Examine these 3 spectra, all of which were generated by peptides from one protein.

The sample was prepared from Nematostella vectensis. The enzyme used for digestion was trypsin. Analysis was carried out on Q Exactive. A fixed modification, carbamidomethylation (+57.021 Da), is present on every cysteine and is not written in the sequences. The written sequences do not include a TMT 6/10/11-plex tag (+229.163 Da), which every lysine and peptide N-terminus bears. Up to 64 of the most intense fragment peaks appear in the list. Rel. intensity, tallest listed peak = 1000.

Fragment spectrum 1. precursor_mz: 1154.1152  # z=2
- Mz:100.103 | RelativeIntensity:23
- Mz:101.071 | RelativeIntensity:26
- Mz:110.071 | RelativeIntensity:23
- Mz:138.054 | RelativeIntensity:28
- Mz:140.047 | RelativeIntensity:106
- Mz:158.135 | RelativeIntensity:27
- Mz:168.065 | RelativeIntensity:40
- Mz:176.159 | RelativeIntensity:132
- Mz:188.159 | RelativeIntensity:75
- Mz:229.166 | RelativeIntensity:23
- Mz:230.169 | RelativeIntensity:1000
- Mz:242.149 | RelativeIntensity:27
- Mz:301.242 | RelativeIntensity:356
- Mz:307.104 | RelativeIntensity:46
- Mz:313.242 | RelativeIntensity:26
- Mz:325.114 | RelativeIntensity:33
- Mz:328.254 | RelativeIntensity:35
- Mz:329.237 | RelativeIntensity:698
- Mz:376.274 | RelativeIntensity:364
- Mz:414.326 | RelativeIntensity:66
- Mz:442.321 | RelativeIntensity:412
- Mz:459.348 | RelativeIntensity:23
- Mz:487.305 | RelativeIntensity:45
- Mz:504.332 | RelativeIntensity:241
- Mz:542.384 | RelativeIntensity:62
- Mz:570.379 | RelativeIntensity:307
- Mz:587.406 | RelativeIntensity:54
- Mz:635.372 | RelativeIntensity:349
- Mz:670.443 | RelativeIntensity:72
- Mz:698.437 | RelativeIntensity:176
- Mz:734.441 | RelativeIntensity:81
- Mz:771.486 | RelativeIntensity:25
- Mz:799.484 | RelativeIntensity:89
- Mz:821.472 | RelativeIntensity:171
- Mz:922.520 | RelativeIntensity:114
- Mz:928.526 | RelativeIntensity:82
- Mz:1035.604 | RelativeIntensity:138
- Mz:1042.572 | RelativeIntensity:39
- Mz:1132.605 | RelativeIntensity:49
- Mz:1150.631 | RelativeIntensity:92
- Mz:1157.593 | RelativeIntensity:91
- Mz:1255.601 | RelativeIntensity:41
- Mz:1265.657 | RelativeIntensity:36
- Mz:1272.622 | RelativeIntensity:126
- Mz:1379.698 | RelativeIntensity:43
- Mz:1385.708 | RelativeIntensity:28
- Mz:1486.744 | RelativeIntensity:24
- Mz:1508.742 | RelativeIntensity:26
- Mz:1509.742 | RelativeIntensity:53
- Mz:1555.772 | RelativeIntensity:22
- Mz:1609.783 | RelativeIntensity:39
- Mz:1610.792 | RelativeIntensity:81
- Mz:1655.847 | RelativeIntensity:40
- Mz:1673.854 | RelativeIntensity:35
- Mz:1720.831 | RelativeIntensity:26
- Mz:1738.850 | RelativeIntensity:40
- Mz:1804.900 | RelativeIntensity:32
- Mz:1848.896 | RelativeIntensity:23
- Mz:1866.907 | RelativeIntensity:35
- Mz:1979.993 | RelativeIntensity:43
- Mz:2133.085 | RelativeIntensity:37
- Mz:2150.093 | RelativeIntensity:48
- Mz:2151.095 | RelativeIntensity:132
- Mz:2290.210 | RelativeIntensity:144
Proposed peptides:
1. VIQQTENDDLTSVMQK (0.99)
Ion assignments: 376.274 y1+ +K, 504.332 y2+ +Q, 635.372 y3+ +M, 734.441 y4+ +V, 821.472 y5+ +S, 922.520 y6+ +T, 1035.604 y7+ +L, 1150.631 y8+ +D, 1265.657 y9+ +D, 1379.698 y10+ +N, 1508.742 y11+ +E, 1609.783 y12+ +T, 329.237 b1+ +V, 442.321 b2+ +I, 570.379 b3+ +Q, 698.437 b4+ +Q, 799.484 b5+ +T, 928.526 b6+ +E, 1042.572 b7+ +N, 1157.593 b8+ +D, 1272.622 b9+ +D, 1385.708 b10+ +L, 1486.744 b11+ +T, 487.305 y2-NH3+, 1720.831 y13-NH3+, 1255.601 b9-NH3+, 1555.772 b12-H2O+, 301.242 a1+, 414.326 a2+, 542.384 a3+, 670.443 a4+, 771.486 a5+, 242.149 int(IQ), 101.071 immonium Q, 230.169 cleaved tag

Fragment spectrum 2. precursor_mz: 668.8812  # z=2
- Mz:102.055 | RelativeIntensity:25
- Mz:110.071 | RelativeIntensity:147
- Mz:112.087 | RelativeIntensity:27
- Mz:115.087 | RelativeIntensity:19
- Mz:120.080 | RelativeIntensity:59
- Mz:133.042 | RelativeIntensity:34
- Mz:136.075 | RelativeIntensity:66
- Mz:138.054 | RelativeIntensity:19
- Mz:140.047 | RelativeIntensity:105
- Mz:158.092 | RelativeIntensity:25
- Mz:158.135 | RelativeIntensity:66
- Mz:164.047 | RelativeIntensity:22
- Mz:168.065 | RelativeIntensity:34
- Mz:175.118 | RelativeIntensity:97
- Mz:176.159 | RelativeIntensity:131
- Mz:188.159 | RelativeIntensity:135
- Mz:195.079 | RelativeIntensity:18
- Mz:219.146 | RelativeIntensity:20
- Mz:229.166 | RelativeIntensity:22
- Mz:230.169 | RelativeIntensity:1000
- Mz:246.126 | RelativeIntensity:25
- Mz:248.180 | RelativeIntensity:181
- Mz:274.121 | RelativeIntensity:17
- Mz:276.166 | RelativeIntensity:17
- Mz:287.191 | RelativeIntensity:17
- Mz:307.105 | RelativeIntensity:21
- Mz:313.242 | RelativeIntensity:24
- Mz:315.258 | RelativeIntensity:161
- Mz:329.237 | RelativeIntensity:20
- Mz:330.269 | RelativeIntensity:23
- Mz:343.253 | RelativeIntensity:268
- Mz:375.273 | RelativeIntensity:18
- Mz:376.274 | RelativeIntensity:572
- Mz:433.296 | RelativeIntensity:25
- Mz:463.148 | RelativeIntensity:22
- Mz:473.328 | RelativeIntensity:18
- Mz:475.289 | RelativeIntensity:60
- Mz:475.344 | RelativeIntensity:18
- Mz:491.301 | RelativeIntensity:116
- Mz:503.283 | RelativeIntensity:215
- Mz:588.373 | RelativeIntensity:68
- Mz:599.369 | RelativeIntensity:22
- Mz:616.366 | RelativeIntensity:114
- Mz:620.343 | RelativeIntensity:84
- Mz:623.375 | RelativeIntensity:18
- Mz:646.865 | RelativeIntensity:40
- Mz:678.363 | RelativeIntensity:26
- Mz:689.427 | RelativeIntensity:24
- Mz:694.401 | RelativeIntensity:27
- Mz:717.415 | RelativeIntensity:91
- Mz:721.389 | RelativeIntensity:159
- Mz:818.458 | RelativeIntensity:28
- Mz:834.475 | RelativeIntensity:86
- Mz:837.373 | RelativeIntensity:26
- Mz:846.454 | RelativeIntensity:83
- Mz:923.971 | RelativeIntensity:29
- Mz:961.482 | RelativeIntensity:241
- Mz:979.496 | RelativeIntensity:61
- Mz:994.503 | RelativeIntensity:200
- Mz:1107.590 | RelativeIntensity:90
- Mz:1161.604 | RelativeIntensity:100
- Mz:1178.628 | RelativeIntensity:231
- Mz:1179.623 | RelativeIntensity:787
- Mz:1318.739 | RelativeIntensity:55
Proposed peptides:
1. LCLTEDK (0.99)
Ion assignments: 376.274 y1+ +K, 491.301 y2+ +D, 620.343 y3+ +E, 721.389 y4+ +T, 834.475 y5+ +L, 994.503 y6+ +C, 343.253 b1+ +L, 503.283 b2+ +C, 616.366 b3+ +L, 717.415 b4+ +T, 846.454 b5+ +E, 961.482 b6+ +D, 315.258 a1+, 475.289 a2+, 588.373 a3+, 818.458 a5+, 102.055 immonium E, 133.042 immonium C(cam), 230.169 cleaved tag

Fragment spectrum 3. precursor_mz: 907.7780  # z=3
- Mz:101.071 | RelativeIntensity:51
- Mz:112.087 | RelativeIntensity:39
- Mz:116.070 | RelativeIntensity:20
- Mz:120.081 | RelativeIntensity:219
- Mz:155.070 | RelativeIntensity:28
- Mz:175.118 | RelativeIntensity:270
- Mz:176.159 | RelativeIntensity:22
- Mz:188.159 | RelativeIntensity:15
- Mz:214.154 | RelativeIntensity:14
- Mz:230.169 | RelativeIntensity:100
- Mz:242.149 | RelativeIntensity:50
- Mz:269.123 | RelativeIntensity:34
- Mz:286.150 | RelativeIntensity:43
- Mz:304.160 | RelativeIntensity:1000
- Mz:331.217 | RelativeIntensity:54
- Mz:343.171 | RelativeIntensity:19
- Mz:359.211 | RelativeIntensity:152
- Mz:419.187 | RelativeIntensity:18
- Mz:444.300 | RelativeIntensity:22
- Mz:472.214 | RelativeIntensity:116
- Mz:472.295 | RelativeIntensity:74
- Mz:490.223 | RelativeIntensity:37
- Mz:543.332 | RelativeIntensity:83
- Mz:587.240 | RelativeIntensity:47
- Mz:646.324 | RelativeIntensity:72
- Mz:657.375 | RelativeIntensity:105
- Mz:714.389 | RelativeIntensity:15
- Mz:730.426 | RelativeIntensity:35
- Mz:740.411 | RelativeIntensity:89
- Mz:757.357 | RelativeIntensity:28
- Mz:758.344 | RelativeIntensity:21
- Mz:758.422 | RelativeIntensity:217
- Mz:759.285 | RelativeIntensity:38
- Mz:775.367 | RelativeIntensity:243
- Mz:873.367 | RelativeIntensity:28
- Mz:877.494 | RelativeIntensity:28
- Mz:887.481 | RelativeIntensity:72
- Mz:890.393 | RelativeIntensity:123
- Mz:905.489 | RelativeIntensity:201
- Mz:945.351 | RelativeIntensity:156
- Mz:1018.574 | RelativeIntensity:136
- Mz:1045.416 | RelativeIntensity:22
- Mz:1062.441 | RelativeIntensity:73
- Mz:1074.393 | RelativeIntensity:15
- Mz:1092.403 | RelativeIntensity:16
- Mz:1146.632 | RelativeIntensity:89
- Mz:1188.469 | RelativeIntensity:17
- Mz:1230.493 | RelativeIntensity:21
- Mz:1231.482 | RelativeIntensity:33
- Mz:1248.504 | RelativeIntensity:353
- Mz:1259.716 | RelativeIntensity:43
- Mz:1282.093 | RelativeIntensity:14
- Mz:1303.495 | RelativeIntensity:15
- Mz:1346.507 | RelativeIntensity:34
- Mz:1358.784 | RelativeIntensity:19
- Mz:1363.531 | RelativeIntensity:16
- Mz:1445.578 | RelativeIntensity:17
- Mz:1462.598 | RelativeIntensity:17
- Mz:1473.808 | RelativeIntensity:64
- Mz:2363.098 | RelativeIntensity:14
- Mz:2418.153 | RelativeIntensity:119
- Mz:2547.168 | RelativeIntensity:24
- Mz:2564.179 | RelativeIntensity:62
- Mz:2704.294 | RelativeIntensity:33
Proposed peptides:
1. ELANTFLQLVDGEGDDERADER (0.99)
Ion assignments: 175.118 y1+ +R, 304.160 y2+ +E, 419.187 y3+ +D, 490.223 y4+ +A, 646.324 y5+ +R, 775.367 y6+ +E, 890.393 y7+ +D, 1062.441 y9+ +GD, 1248.504 y11+ +GE, 1363.531 y12+ +D, 1462.598 y13+ +V, 2363.098 y21+, 359.211 b1+ +E, 472.295 b2+ +L, 543.332 b3+ +A, 657.375 b4+ +N, 758.422 b5+ +T, 905.489 b6+ +F, 1018.574 b7+ +L, 1146.632 b8+ +Q, 1259.716 b9+ +L, 1358.784 b10+ +V, 1473.808 b11+ +D, 2418.153 b20+, 286.150 y2-H2O+, 472.214 y4-H2O+, 757.357 y6-H2O+, 758.344 y6-NH3+, 873.367 y7-NH3+, 1045.416 y9-NH3+, 587.240 y10-H2O++, 1230.493 y11-H2O+, 1231.482 y11-NH3+, 1346.507 y12-NH3+, 1445.578 y13-NH3+, 740.411 b5-H2O+, 887.481 b6-H2O+, 331.217 a1+, 444.300 a2+, 730.426 a5+, 877.494 a6+, 214.154 int(LQ-CO), 242.149 int(LQ), 343.171 int(RAD), 101.071 immonium Q, 112.087 immonium R-NH3, 120.081 immonium F, 230.169 cleaved tag

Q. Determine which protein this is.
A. Importin N-terminal domain-containing protein (NEMVEDRAFT_v1g177781, A7RH01).

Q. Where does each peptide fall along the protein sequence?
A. LCLTEDK (464-470), VIQQTENDDLTSVMQK (510-525), ELANTFLQLVDGEGDDERADER (546-567).

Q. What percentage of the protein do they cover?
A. Residues covered: 45; residues in the protein: 994; coverage: 5%.